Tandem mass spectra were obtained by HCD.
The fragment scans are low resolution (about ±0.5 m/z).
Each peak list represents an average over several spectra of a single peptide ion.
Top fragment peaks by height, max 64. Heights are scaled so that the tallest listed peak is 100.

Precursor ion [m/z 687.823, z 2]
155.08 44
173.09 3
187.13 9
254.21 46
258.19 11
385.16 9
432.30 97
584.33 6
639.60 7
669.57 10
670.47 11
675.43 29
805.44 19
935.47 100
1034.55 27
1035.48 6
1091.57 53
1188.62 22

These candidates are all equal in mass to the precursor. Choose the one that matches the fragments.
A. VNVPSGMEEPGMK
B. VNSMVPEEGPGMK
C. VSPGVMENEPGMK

C, namely VSPGVMENEPGMK.

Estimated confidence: confident, 99%
Identified fragments:
m/z 935.47: y8
m/z 432.30: y4
m/z 1091.57: y10
m/z 675.43: y6
m/z 1034.55: y9
m/z 1188.62: y11
m/z 187.13: b2
m/z 1035.48: y9 iso1